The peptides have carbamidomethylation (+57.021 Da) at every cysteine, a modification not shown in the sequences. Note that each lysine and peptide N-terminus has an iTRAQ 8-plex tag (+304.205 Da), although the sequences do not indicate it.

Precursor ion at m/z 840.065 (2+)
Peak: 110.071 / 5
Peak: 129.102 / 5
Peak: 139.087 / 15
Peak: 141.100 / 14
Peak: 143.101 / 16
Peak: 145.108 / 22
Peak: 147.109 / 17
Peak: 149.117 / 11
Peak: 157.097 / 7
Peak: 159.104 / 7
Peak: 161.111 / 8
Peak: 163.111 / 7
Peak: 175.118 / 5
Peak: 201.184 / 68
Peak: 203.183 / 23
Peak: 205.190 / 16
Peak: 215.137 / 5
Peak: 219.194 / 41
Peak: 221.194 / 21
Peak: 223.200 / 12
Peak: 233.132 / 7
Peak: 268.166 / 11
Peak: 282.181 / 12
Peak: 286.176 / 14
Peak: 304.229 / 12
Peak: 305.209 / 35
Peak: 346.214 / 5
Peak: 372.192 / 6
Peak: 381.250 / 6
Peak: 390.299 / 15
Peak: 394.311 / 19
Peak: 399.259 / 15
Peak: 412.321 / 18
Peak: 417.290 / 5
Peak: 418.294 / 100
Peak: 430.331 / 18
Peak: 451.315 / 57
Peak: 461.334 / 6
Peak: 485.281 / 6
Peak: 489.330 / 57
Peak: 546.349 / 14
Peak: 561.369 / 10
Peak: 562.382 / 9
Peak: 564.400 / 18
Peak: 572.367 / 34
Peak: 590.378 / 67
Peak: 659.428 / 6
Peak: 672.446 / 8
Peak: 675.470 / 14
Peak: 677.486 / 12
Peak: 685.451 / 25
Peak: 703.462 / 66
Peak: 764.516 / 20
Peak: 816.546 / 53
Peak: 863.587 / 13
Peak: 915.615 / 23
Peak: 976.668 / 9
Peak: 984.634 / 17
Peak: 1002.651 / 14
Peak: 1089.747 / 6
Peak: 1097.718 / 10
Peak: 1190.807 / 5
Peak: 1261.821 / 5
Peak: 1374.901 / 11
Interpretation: LATIIVSLLK [0.99]
Mods: only the fixed ones | Organism: Phaeodactylum tricornutum
Matched peaks: 215.137 is int. TI | 268.166 is int. ATI-H2O | 286.176 is int. ATI | 305.209 is intact tag | 390.299 is a1 | 399.259 is int. ATII | 418.294 is b1 | 451.315 is y1 | 461.334 is a2 | 489.330 is b2 | 562.382 is a3 | 564.400 is y2 | 572.367 is b3-H2O | 590.378 is b3 | 675.470 is a4 | 677.486 is y3 | 685.451 is b4-H2O | 703.462 is b4 | 764.516 is y4 | 816.546 is b5 | 863.587 is y5 | 915.615 is b6 | 976.668 is y6 | 984.634 is b7-H2O | 1002.651 is b7 | 1089.747 is y7 | 1097.718 is b8-H2O | 1190.807 is y8 | 1261.821 is y9

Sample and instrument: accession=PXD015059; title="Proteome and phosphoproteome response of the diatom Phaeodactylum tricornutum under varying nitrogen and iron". The analysed material came from Phaeodactylum tricornutum. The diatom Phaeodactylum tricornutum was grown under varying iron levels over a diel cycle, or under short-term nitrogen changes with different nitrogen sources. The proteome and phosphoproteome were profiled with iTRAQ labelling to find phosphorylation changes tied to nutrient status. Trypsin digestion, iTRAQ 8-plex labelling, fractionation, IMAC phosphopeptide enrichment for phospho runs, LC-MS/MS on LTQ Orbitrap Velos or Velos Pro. Recorded for this sample: material: cells. Proteins were cut into peptides with trypsin. Instrument for these spectra: LTQ Orbitrap Velos.